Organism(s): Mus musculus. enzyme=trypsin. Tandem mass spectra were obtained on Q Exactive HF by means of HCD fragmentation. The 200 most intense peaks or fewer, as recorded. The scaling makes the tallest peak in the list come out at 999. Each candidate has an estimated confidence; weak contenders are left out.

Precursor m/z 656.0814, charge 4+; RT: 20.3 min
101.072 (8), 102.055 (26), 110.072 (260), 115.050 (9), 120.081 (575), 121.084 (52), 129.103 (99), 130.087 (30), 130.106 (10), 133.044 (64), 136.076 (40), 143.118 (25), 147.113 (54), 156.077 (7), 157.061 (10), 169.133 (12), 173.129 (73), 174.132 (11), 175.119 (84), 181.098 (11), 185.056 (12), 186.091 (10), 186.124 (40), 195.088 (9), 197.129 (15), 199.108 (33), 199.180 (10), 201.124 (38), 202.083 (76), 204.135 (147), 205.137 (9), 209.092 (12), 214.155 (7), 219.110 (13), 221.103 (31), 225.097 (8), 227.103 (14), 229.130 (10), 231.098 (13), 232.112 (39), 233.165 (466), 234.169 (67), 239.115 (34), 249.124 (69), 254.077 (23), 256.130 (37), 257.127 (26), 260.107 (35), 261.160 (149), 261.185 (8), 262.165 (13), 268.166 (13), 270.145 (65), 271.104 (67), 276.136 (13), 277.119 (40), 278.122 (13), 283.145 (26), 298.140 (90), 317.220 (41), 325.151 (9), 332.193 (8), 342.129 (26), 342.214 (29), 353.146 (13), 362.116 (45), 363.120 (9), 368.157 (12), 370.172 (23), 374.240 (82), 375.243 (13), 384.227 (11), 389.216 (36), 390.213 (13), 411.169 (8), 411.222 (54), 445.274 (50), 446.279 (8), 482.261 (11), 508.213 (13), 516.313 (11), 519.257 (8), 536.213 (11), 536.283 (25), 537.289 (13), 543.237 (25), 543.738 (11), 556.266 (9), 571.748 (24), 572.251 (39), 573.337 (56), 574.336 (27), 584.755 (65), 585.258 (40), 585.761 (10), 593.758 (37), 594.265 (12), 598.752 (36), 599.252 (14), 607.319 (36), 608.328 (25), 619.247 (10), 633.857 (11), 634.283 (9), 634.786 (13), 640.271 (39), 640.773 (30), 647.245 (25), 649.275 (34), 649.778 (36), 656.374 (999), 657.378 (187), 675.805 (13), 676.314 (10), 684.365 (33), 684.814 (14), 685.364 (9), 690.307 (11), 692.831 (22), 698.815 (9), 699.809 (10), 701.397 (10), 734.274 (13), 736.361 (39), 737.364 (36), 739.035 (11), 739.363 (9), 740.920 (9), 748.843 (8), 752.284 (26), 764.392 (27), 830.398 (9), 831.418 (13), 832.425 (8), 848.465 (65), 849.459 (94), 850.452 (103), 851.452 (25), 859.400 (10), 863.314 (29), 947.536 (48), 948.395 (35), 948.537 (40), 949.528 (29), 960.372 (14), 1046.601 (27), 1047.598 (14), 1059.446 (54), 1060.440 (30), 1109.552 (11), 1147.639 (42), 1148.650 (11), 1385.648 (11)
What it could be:
  LFEPEDGHSEPVHTVVFQGAAGIGK, 0.99
Formula: C118H177N31O37
Theoretical neutral mass: 2620.2922 Da
Precursor error: +1.6 ppm
Cleavages seen: 14 of 24
Observed mass: 2620.296 Da
Ion assignments: 147.11: y1+ | 204.14: y2+ | 317.22: y3+ | 374.24: y4+ | 445.27: y5+ | 516.31: y6+ | 573.34: y7+ | 701.40: y8+ | 848.47: y9+ | 947.54: y10+ | 1046.60: y11+ | 1147.64: y12+ | 740.92: y15++ | 261.16: b2+ | 129.10: y1-H2O+ | 130.09: y1-NH3+ | 186.12: y2-H2O+ | 684.37: y8-NH3+ | 633.86: y13-H2O++ | 233.17: a2+ | 169.13: internal-PV-CO | 173.13: internal-TV-CO | 195.09: internal-GH | 197.13: internal-PV | 199.11: internal-EP-CO | 201.12: internal-TV | 209.09: internal-EP-H2O | 221.10: internal-HT-H2O | 225.10: internal-HS | 227.10: internal-EP | 239.12: internal-HT | 249.12: internal-FE-CO | 257.13: internal-QGA | 276.14: internal-FQ | 277.12: internal-FE | 342.13: internal-PED | 536.21: internal-PEDGH | 101.07: imm(Q) | 102.06: imm(E) | 110.07: imm(H) | 120.08: imm(F) | 121.08: imm(F) M+1 | 130.11: y1-H2O+ M+1 | 174.13: internal-TV-CO M+1 | 205.14: y2+ M+1 | 234.17: a2+ M+1 | 262.17: b2+ M+1 | 278.12: internal-FE M+1 | 375.24: y4+ M+1 | 446.28: y5+ M+1 | 574.34: y7+ M+1 | 685.36: y8-NH3+ M+1 | 948.54: y10+ M+1 | 1047.60: y11+ M+1 | 1148.65: y12+ M+1